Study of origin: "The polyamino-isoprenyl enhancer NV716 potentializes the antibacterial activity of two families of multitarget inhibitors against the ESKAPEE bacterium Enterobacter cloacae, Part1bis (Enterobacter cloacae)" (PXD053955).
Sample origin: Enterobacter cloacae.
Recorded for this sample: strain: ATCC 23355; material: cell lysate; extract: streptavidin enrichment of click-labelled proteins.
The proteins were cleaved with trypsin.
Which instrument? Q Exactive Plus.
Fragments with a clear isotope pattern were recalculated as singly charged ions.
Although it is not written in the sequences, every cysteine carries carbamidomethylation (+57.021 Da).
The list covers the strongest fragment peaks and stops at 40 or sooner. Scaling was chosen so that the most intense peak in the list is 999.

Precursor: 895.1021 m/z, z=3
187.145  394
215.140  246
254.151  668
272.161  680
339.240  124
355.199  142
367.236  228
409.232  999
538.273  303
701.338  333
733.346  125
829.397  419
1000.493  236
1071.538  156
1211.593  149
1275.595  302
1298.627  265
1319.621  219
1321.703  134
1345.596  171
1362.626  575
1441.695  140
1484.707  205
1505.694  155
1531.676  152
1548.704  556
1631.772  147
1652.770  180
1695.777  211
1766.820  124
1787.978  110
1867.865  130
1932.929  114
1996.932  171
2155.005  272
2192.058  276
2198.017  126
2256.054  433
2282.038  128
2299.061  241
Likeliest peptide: GITITSAATTAFWSGM(+15.99)AK(+43.01)QYEPHR (0.90)
PTMs: oxidation on M16 and carbamylation on K18; Molecular formula: C118H179N33O37S; Calculated monoisotopic mass: 2682.2860 Da; Mass error: -0.6 ppm; Backbone bonds with an ion: 15 of 23; Measured neutral mass: 2682.284 Da; Order not fixed by the main ion series: G1-T3, S6-T9, G15-M16, P22-R24
Explained peaks:
187.145  394 IT-28 internal
215.140  246 IT internal
254.151  668 b3-18
272.161  680 b3
339.240  124 ?
355.199  142 ?
367.236  228 b4-18
409.232  999 y3
538.273  303 y4
701.338  333 y5
733.346  125 ?
829.397  419 y6
1000.493  236 y7
1071.538  156 y8
1211.593  149 y10-64
1275.595  302 y10
1298.627  265 y11-64
1319.621  219 ?
1321.703  134 ?
1345.596  171 y11-17
1362.626  575 y11
1441.695  140 ?
1484.707  205 y12-64
1505.694  155 ?
1531.676  152 y12-17
1548.704  556 y12
1631.772  147 y13-64
1652.770  180 ?
1695.777  211 y13
1766.820  124 y14
1787.978  110 ?
1867.865  130 y15
1932.929  114 ?
1996.932  171 ?
2155.005  272 ?
2192.058  276 ?
2198.017  126 y19
2256.054  433 ?
2282.038  128 y20-17
2299.061  241 y20